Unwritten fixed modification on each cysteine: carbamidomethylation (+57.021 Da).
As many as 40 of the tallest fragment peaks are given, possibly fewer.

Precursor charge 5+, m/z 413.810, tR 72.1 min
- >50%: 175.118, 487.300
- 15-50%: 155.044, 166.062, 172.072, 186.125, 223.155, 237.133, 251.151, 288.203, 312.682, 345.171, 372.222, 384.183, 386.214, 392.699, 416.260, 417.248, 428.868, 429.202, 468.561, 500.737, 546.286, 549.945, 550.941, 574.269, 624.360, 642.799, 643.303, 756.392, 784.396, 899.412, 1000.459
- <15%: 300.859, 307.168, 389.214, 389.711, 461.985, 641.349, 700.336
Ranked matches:
1. FGNVHLLHFTDCHAQLR (very high)
Modifications: only the fixed ones | Molecular formula: C92H137N29O24S | Explained intensity: 70% | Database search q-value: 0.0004 | Taxon: Cupriavidus metallidurans
Labelled peaks:
  487.300 y4+
  175.118 y1+
  172.072 int(GN)
  392.699 y6++
  416.260 y3+
  500.737 y8++
  574.269 y9++
  288.203 y2+
  624.360 y5+
  251.151 int(HL)
  549.945 y13+++
  237.133 int(VH)
  223.155 int(HL-CO)
  784.396 y6+
  312.682 y5++
  1000.459 y8+
  384.183 y6-NH3++
  643.303 y10++ isotope
  642.799 y10++
  899.412 y7+
  429.202 y10+++ isotope
  428.868 y10+++

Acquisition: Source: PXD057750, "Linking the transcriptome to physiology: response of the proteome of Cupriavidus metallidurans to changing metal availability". Species: Cupriavidus metallidurans CH34. Sample conditions: medium: Tris-buffered mineral salt medium with sodium gluconate. Peptides were produced with trypsin as the protease. MS instrument: Orbitrap Exploris 480 | fragmentation: HCD.